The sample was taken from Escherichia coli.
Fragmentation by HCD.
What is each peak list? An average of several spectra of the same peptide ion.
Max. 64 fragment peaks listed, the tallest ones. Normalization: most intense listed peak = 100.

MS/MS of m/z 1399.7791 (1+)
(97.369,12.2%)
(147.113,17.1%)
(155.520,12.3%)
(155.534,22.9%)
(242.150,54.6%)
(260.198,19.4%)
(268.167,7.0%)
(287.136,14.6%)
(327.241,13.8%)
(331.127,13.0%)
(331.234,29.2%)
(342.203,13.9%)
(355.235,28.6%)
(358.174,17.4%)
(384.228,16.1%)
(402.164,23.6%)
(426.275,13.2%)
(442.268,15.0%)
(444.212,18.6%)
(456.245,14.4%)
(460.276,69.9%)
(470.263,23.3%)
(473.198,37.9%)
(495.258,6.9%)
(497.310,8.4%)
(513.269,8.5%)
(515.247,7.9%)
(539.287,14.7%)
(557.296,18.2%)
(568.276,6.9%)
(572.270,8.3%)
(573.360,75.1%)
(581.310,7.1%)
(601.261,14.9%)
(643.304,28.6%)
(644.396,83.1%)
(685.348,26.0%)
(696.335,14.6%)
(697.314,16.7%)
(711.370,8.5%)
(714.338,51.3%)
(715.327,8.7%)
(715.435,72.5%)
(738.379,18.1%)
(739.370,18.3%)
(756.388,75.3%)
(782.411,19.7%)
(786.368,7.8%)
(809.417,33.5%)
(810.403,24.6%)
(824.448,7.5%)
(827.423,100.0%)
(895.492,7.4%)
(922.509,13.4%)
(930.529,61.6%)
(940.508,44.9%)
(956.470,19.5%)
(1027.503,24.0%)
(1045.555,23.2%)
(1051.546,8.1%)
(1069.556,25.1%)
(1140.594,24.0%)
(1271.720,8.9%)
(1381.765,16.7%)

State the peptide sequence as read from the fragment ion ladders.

The precursor, m/z 1399.7791 with charge state 1+, has neutral mass 1398.772 Da.

Stepping through the y ions from the C-terminus, beginning from water plus a proton (19.018):
y1 147.113: +128.095 = K
y2 260.198: +113.085 = L/I
y3 331.234: +71.036 = A
y4 460.276: +129.042 = E
y5 573.360: +113.084 = L/I
y6 644.396: +71.036 = A
y7 715.435: +71.039 = A
y9 930.529: +215.094 = a gap (could be N + T, or Q + S, in either order)
y10 1045.555: +115.026 = D
y12 1271.720: +226.165 = perhaps L/I + L/I
Going from the last y ion to the whole peptide (MH+): 128.06 = a gap (could be Q, or A + G, in either order)

b series, read from the N-terminus, beginning at a proton (1.007):
b ion 242.150: +241.143 = a gap (could be L/I + Q, in either order)
b ion 355.235: +113.085 = L/I
b ion 470.263: +115.028 = D
b ion 557.296: +87.033 = S
b ion 685.348: +128.052 = Q
b ion 756.388: +71.040 = A
b ion 827.423: +71.035 = A
b ion 940.508: +113.085 = L/I
b ion 1069.556: +129.048 = E
b ion 1140.594: +71.038 = A
Final b -> MH+ less water: 241.17 = a gap (could be K + L/I, in either order)

Across the two ladders, b 242.150 to the complement of y 1271.720: 113.08 = L/I

These steps get as far as [128.06]LLDSQAALEALK, leaving the gaps open. Read L as L or I.

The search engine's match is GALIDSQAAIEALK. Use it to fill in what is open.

128.06: GA, 128.059 by calculation
Whole peptide: calculated 1398.772 Da, measured 1398.772.

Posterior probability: 99%
Fragment ions: 147.113 -> y1, 242.150 -> b3, 260.198 -> y2, 287.136 -> internal SQA, 327.241 -> a4, 331.127 -> internal DSQ, 331.234 -> y3, 342.203 -> internal LID, 355.235 -> b4, 358.174 -> internal SQAA, 384.228 -> internal QAAI, 402.164 -> internal DSQA, 442.268 -> y4-H2O, 444.212 -> internal IDSQ, 460.276 -> y4, 470.263 -> b5, 557.296 -> b6, 573.360 -> y5, 644.396 -> y6, 685.348 -> b7, 715.435 -> y7, 738.379 -> b8-H2O, 739.370 -> b8-NH3, 756.388 -> b8, 809.417 -> b9-H2O, 810.403 -> b9-NH3, 827.423 -> b9, 922.509 -> b10-H2O, 930.529 -> y9, 940.508 -> b10, 1045.555 -> y10, 1051.546 -> b11-H2O, 1069.556 -> b11, 1140.594 -> b12, 1271.720 -> y12, 1381.765 -> precursor-H2O